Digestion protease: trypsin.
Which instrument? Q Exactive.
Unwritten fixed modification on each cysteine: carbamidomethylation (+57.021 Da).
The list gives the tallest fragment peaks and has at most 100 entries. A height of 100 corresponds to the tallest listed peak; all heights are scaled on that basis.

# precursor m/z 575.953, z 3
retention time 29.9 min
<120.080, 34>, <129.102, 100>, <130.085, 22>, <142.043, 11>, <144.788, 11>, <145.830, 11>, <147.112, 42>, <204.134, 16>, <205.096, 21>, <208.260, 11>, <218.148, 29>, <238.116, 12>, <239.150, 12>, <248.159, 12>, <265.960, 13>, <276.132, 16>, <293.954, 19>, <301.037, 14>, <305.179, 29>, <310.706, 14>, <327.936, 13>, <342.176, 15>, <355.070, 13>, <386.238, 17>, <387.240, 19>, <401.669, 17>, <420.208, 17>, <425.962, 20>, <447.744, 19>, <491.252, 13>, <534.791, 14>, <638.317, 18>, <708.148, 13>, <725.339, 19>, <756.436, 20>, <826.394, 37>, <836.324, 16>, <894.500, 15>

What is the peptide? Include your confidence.
VNQKPTTMTSFADGTK
Confidence: 99%

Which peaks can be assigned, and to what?
- 120.08: F immonium
- 129.10: y1-H2O
- 130.09: y1-NH3
- 147.11: y1
- 248.16: y2
- 305.18: y3
- 342.18: b3
- 420.21: y4
- 491.25: y5
- 638.32: y6
- 725.34: y7
- 826.39: y8

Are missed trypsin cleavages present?
None present.

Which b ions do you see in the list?
b3.

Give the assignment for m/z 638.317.
m/z 638.317, ion y6, the last 6 residues (FADGTK), charge 1+.

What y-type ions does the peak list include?
y1, y2, y3, y4, y5, y6, y7 and y8.